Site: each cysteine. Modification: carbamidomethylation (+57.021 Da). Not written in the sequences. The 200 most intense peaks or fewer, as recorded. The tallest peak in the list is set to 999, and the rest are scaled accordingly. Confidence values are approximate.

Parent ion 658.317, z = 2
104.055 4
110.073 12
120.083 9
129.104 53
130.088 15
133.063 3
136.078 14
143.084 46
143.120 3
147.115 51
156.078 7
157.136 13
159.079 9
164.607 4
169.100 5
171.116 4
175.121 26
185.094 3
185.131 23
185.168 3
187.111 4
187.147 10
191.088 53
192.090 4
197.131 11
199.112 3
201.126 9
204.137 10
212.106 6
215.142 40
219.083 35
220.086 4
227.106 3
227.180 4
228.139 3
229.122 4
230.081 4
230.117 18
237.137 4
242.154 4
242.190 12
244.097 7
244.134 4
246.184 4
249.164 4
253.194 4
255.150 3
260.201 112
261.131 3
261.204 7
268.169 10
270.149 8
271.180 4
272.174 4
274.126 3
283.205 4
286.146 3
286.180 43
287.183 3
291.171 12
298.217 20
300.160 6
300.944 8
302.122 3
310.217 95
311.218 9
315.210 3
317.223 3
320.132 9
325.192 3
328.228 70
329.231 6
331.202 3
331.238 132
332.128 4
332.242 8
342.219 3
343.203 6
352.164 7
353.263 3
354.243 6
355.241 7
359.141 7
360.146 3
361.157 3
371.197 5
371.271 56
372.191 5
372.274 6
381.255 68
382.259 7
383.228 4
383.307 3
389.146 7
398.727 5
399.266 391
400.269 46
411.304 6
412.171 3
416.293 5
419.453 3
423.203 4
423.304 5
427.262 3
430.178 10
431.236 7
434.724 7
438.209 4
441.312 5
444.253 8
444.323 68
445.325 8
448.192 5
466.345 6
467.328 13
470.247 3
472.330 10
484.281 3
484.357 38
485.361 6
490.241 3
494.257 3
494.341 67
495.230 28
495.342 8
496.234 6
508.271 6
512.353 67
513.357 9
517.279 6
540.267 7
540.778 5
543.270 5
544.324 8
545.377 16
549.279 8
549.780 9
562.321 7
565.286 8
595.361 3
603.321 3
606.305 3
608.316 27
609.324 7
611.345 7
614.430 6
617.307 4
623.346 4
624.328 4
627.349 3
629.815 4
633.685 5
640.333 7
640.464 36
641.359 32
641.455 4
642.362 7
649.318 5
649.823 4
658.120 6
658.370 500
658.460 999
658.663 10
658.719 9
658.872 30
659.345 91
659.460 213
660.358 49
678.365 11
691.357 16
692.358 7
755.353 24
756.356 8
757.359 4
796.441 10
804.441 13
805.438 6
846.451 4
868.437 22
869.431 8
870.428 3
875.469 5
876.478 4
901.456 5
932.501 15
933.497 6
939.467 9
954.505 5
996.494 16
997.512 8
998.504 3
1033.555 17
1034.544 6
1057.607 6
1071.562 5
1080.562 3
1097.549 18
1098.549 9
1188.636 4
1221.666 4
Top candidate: SMTGALM(ox)LGM(ox)SGK
Estimated confidence: 0.99
PTMs: oxidation on M7 and oxidation on M10
Theoretical neutral mass: 1314.5982 Da
Cleavages seen: 11 of 12
Protein's organism: Brochothrix thermosphacta
Identified fragments: 147.115 is y1 +K; 204.137 is y2 +G; 291.171 is y3 +S; 438.209 is y4 +M(ox); 495.230 is y5 +G; 608.316 is y6 +L; 755.353 is y7 +M(ox); 868.437 is y8 +L; 434.724 is y8^2; 470.247 is y9^2 +A; 996.494 is y10 +G; 1097.549 is y11 +T; 549.279 is y11^2; 219.083 is b2 +SM; 320.132 is b3 +T; 448.192 is b5 +GA; 129.104 is y1-H2O; 130.088 is y1-NH3; 187.111 is y2-NH3; 691.357 is y7-CH4SO; 804.441 is y8-CH4SO; 932.501 is y10-CH4SO; 490.241 is y10-NH3^2; 1033.555 is y11-CH4SO; 517.279 is y11-CH4SO^2; 540.267 is y11-H2O^2; 302.122 is b3-H2O; 359.141 is b4-H2O; 430.178 is b5-H2O; 543.270 is b6-H2O; 191.088 is a2; 104.055 is immonium M; 192.090 is a2 M+1; 220.086 is b2 M+1; 360.146 is b4-H2O M+1; 496.234 is y5 M+1; 549.780 is y11^2 M+1; 609.324 is y6 M+1; 692.358 is y7-CH4SO M+1; 756.356 is y7 M+1; 757.359 is y7 M+2; 805.438 is y8-CH4SO M+1; 933.497 is y10-CH4SO M+1; 1098.549 is y11 M+1
Likely interfering peptide: KMAENIVDVAVK [z=2] - 246.184 is y2; 317.223 is y3; 416.293 is y4; 901.456 is b8; 1057.607 is y10; 1071.562 is b10

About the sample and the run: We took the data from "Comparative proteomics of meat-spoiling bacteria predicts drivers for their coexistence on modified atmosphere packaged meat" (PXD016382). Experimental condition: material: bacterial cells; medium: meat simulation medium; time: exponential growth phase. Digested with trypsin. Spectra were recorded on Q Exactive HF-X using HCD fragmentation.